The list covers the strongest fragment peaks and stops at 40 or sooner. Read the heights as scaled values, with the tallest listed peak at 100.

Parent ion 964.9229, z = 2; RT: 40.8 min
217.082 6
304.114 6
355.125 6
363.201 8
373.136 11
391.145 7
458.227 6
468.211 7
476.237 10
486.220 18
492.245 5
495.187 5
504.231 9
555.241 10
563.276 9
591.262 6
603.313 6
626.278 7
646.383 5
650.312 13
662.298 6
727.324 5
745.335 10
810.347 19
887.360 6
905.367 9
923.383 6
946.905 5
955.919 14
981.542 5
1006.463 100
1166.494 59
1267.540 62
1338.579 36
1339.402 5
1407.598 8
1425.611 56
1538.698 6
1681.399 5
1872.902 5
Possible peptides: {"SESSLSATC[+57.0215]PVC[+57.0215]SAESTR": 0.99}
Modified residues: carbamidomethylation on C9 and carbamidomethylation on C12; Precursor error: +3.2 ppm; Explained intensity: 85%; From protein: Conserved domain protein (cbdbA688, A0A916KM89); Organism: Dehalococcoides mccartyi; Precursor neutral mass: 1927.831 Da
Ions assigned: 217.082 is b2; 304.114 is b3; 363.201 is y3; 373.136 is b4-H2O; 391.145 is b4; 476.237 is a5; 486.220 is b5-H2O; 492.245 is y4; 504.231 is b5; 563.276 is y5; 591.262 is b6; 650.312 is y6; 662.298 is b7; 745.335 is b8-H2O; 810.347 is y7; 905.367 is b9-H2O; 923.383 is b9; 955.919 is precursor-H2O 2+; 1006.463 is y9; 1166.494 is y10; 1267.540 is y11; 1338.579 is y12; 1407.598 is y13-H2O; 1425.611 is y13; 1538.698 is y14

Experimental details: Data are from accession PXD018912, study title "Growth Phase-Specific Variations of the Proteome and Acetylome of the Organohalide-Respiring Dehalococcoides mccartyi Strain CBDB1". Organism of origin: Dehalococcoides mccartyi CBDB1. The study examines how the proteome and the lysine acetylome of the organohalide-respiring bacterium Dehalococcoides mccartyi strain CBDB1 change across growth phases when it grows on 1,2,3-trichlorobenzene. Triplicate cultures were harvested in exponential and stationary phase. A second experiment also covered the inoculum and a control culture without electron acceptor, alongside transcript quantification of reductive dehalogenase genes. Sample conditions: strain: CBDB1; material: cells; medium: carbonate-buffered synthetic medium with acetate, hydrogen and 1,2,3-trichlorobenzene. Proteins were subjected to digestion with trypsin.